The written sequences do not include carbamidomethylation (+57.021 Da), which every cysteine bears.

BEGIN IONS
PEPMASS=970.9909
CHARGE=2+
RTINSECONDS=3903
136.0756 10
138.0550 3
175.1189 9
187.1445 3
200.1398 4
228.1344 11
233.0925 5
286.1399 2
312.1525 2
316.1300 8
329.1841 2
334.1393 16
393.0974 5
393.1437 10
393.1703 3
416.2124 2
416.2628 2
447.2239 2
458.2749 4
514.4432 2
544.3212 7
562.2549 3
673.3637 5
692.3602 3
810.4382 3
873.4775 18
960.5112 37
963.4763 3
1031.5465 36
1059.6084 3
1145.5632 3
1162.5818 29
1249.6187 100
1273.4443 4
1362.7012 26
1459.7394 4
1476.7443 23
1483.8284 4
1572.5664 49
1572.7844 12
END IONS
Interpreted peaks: y1 (175.12), y3 (416.26), y4 (544.32), y5 (673.36), y7 (873.48), y8 (960.51), y9 (1031.55), y10 (1162.58), y11 (1249.62), y12 (1362.70), y13 (1476.74), b6 (692.36), y10-17 (1145.56), b2-18 (233.09), b3-18 (334.14), b4-18 (447.22), b5-17 (562.25), int(LN-28) (200.14), int(LN) (228.13), int(TLN) (329.18), int(STLN) (416.21), Imm-Y (136.08)
Suggested sequence: YSTLNLSMASSLEQQLR - very high
Mods: none
Formula: C82H137N23O29S
Theoretical neutral mass: 1939.9673 Da
Measured neutral mass: 1939.967 Da

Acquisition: The sample analysed here came from Schistosoma mansoni. Recorded for this sample: material: esophageal fragment; time: adult, 45 days after mouse infection. Proteins were cut into peptides with trypsin.